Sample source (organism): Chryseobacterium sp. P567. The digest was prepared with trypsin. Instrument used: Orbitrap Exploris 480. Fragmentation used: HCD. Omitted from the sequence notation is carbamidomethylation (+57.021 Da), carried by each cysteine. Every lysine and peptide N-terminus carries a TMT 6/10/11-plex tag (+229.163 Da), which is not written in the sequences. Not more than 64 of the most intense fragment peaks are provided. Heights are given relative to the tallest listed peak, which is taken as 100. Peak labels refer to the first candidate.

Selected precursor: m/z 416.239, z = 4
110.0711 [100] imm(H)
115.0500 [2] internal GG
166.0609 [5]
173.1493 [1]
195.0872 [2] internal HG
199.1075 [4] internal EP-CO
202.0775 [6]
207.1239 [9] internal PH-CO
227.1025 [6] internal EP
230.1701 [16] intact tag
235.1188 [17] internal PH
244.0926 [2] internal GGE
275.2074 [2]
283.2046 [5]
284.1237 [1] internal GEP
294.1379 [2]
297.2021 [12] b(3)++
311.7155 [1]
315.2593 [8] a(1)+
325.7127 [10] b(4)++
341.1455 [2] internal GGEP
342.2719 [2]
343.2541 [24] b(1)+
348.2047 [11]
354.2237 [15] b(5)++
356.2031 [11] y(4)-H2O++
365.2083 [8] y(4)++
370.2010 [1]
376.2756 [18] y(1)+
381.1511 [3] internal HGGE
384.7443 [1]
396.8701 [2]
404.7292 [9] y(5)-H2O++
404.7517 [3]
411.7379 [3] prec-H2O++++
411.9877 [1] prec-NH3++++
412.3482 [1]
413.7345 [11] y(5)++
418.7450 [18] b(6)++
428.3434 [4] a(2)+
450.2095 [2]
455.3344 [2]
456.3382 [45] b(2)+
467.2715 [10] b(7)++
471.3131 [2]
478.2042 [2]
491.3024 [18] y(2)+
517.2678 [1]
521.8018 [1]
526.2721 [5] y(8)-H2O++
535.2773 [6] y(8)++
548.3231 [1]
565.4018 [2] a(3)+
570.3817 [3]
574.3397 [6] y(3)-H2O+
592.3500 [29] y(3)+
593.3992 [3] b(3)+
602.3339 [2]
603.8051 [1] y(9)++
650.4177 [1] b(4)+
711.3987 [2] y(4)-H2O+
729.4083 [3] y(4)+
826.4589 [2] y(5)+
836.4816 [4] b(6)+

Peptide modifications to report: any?
No.

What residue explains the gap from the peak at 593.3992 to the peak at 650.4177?
The residue matching the gap of 57.0185 is glycine (G), residue mass 57.0215.

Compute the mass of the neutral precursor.
Evaluating 4 × (m/z − 1.00728) gives 1660.927 Da.

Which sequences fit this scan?
ILHGGEPHTDK (99%)

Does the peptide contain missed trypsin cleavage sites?
No missed sites.

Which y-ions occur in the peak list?
y1, y2, y3, y4, y5, y8 and y9.

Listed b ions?
b1, b2, b3, b4, b5, b6 and b7.